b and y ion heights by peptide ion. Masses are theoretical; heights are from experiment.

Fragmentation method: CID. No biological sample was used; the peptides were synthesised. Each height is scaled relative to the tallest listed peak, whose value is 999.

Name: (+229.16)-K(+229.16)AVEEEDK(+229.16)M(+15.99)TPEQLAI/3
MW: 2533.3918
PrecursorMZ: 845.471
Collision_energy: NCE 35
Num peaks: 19
443.7917 95 b4^2
508.3130 95 b5^2
573.3243 143 y5
630.3478 714 b7^2
670.3770 190 y6
771.4247 95 y7
808.9767 190 b8^2
824.9187 143 y12^2
882.4944 190 b9^2
886.5762 48 b4
918.4601 95 y8
933.0183 999 b10^2
1046.0660 285 b12^2
1110.0952 619 b13^2
1144.6614 95 b6
1166.6373 238 b14^2
1202.1559 95 b15^2
1259.6884 95 b7
1275.7180 95 y9

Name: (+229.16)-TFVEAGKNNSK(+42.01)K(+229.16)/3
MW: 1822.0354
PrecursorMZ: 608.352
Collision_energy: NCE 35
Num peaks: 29
273.6943 20 y2^2
317.2103 110 y3^2
331.2179 70 b1
374.2318 150 y4^2
376.2757 999 y1
431.2532 250 y5^2
478.2863 100 b2
481.7791 549 b7^2
495.3007 30 y6^2
523.8114 70 y7^2
538.8005 300 b8^2
546.3813 799 y2
559.3300 80 y8^2
577.3547 819 b3
595.8220 490 b9^2
633.4133 729 y3
639.3380 689 b10^2
706.3973 140 b4
724.3907 390 b11^2
746.9197 60 y11^2
747.4562 460 y4
777.4344 20 b5
834.4559 350 b6
861.4991 480 y5
962.5508 130 b7
1076.5938 70 b8
1190.6367 20 b9
1277.6687 10 b10
1492.8322 10 y11

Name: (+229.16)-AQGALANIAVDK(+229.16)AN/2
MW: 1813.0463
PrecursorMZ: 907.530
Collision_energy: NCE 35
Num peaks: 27
301.2073 110 b1
429.2659 240 b2
486.2874 200 b3
557.3245 450 b4
561.3558 709 y3
572.8298 10 y9^2
664.8904 10 y11^2
670.4086 480 b5
676.3827 230 y4
741.4457 390 b6
757.4304 30 y13^2
775.4511 160 y5
805.9852 859 b12^2
841.5037 589 b13^2
846.4882 410 y6
855.4886 460 b7
959.5723 150 y7
968.5726 440 b8
1039.6097 340 b9
1073.6152 270 y8
1138.6782 240 b10
1144.6523 350 y9
1253.7051 999 b11
1257.7365 160 y10
1328.7736 60 y11
1385.7950 180 y12
1513.8535 80 y13

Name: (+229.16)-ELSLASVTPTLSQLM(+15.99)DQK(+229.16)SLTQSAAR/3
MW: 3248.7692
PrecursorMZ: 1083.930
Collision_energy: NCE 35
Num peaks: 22
472.2969 100 b2
559.3289 200 b3
659.8857 999 y10^2
672.4130 200 b4
743.4501 300 b5
830.4821 100 b6
833.4476 100 y8
911.4882 200 y14^2
929.5505 100 b7
1030.5981 500 b8
1062.0701 300 y17^2
1110.5964 200 y18^2
1161.1202 400 y19^2
1209.1718 100 b18^2
1254.1705 400 y21^2
1289.6891 400 y22^2
1318.7640 200 y10
1346.2311 100 y23^2
1389.7471 200 y24^2
1446.2891 300 y25^2
1538.3361 200 b25^2
1932.0197 200 b16

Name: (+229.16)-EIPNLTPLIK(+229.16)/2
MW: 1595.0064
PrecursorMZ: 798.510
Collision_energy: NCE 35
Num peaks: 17
359.2128 470 b1
376.2757 170 y1
472.2969 609 b2
489.3598 80 y2
562.8657 20 y8^2
569.3496 20 b3
602.4438 20 y3
619.4077 20 y9^2
683.3926 80 b4
699.4966 549 y4
897.5243 270 b6
913.6284 50 y6
1027.6713 40 y7
1107.6611 90 b8
1124.7241 999 y8
1220.7452 120 b9
1237.8081 100 y9